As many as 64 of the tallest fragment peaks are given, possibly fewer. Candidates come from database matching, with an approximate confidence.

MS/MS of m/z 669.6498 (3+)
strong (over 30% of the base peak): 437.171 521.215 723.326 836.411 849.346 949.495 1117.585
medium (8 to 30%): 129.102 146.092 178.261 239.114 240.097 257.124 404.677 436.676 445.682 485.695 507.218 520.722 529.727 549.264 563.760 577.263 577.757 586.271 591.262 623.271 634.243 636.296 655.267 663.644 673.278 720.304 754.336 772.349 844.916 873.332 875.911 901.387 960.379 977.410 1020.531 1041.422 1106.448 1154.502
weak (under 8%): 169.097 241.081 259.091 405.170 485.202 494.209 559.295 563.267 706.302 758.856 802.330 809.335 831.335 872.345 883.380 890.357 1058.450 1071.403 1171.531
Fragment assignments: 549.264 y5 | 636.296 y6 +S | 723.326 y7 +S | 836.411 y8 +I | 949.495 y9 +I | 1020.531 y10 +A | 1117.585 y11 +P | 559.295 y11 2+ | 758.856 y14 2+ +HM[+15.9949]D | 875.911 y16 2+ +PH | 257.124 b2 +QQ | 890.357 b7 | 445.682 b7 2+ | 494.209 b8 2+ +P | 1058.450 b9 +A | 529.727 b9 2+ | 1171.531 b10 +I | 586.271 b10 2+ | 129.102 y1-H2O | 706.302 y7-NH3 | 239.114 b2-H2O | 240.097 b2-NH3 | 872.345 b7-H2O | 873.332 b7-NH3 | 436.676 b7-H2O 2+ | 437.171 b7-NH3 2+ | 485.202 b8-H2O 2+ | 485.695 b8-NH3 2+ | 1041.422 b9-NH3 | 520.722 b9-H2O 2+ | 521.215 b9-NH3 2+ | 1154.502 b10-NH3 | 577.263 b10-H2O 2+ | 577.757 b10-NH3 2+ | 663.644 precursor-H2O 3+ | 169.097 int PA | 634.243 int PHHM[+15.9949]D
Top hit: QQPHHM[+15.9949]DPAIISSSNSNK
Certainty: 0.98
Calculated mass: 2005.9276 Da | Precursor error: -0.0 ppm | Intensity explained: 68% | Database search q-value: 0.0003 | Source protein: PAB1-binding protein 1 (PBP1, P53297) | Location: 327-344 | Organism: Saccharomyces cerevisiae | Residues whose order the peaks leave open: P3-H4, H5-D7, S14-K18
Probable co-eluting peptide: EKDNADVEEQEEGEEEK (3+, m/z 669.61): 591.262 y5 | 673.278 b6 | 720.304 y6 | 772.349 b7 | 849.346 y7 | 901.387 b8 | 977.410 y8 | 1106.448 y9

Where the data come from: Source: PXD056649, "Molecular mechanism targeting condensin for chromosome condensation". The sample material stems from Saccharomyces cerevisiae. The sample: material: recombinant full-length Sgo1 with condensin holo-complex; treatment: BS3 crosslinking; extract: gel band, GluC then trypsin digest. The enzyme used for digestion was trypsin. The measurements were made on Orbitrap Fusion Lumos.